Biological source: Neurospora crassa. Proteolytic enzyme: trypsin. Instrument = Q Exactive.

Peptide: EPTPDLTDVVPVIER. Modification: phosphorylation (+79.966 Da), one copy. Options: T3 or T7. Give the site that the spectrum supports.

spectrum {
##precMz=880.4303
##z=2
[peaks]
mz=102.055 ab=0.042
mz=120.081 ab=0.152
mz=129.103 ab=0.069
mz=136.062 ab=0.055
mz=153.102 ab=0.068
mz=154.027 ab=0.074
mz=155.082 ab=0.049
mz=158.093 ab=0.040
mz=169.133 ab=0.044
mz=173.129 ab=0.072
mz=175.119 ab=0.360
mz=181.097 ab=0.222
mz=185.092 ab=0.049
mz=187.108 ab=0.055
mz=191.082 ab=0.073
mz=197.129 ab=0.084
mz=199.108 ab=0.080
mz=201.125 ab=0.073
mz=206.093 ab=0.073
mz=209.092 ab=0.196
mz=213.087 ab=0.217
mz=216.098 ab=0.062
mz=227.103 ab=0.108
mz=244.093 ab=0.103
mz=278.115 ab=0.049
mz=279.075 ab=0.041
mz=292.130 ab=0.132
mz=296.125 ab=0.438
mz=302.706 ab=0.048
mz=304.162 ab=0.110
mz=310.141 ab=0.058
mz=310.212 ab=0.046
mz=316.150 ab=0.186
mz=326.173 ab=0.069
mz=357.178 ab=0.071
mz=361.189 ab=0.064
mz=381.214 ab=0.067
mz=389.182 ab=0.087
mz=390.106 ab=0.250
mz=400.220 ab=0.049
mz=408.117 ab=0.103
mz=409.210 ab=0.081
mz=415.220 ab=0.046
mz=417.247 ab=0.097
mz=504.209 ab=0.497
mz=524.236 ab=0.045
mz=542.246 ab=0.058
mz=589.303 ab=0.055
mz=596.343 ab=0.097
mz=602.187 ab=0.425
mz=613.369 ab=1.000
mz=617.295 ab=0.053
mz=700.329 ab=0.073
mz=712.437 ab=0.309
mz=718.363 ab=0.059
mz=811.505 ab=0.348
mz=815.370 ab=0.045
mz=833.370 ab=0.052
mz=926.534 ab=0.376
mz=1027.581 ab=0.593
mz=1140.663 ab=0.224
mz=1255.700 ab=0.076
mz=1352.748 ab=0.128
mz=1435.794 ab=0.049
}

With the modification on T3 there is a fit to y9 at 1027.581, y10 at 1140.663 and y12 at 1352.748; with it on T7 there is not. The modification lies on T3, hence EPT[Phospho]PDLTDVVPVIER.

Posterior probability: 99%
Annotation: 102.055 a1, 158.093 y1-NH3, 169.133 int. VP-CO, 175.119 y1, 185.092 int. PD-CO, 197.129 int. VP, 199.108 a2, 209.092 b2-H2O, 213.087 int. PD, 227.103 b2, 279.075 int. PT[Phospho], 304.162 y2, 310.141 b3-H3PO4, 310.212 int. PVI, 316.150 int. TDV, 326.173 int. PDL, 390.106 b3-H2O, 400.220 y3-NH3, 408.117 b3, 415.220 int. TDVV, 417.247 y3, 542.246 int. PDLTD, 596.343 y5-NH3, 602.187 b5-H2O, 613.369 y5, 712.437 y6, 811.505 y7, 926.534 y8, 1027.581 y9, 1140.663 y10, 1255.700 y11, 1352.748 y12, 1435.794 y13-H3PO4